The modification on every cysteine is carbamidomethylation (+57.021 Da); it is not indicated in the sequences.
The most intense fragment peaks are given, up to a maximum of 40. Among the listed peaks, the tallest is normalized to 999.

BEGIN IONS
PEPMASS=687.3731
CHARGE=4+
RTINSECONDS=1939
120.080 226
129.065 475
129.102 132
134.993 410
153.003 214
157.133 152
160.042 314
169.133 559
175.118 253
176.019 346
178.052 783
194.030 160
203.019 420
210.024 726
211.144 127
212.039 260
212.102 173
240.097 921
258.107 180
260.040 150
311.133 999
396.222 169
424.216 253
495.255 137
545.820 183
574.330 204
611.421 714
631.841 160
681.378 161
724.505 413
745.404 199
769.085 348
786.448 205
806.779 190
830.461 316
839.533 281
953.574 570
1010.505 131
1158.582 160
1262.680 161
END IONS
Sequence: EQALALMRDFPLVDGHNDLPLLLR
P(correct): 99%
PTMs: none | Elemental formula: C123H200N34O35S | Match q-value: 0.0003 | Protein: Dipeptidase 3 (Dpep3, Q9DA79) | Position in protein: 79-102 | Organism: Mus musculus
Peak assignments: immonium F (120.080); y(1) (175.118); internal-PL (211.144); b(2)-18 (240.097); b(2) (258.107); b(3)-18 (311.133); b(4)-18 (424.216); b(5)-18 (495.255); y(9)(2+) (545.820); y(10)(2+) (574.330); y(5) (611.421); y(11)(2+) (631.841); y(12)(2+) (681.378); y(6) (724.505); y(19)(3+) (745.404); y(20)(3+) (769.085); y(14)(2+) (786.448); y(21)(3+) (806.779); y(22)(3+) (830.461); y(7) (839.533); y(8) (953.574); b(9)-18 (1010.505); y(11) (1262.680)

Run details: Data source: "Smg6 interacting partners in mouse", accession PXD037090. Species sampled: Mus musculus. Experimental condition: material: testis lysate; treatment: immunoprecipitation with anti-SMG7. The digest was prepared with trypsin. Acquisition: HCD on LTQ Orbitrap Elite.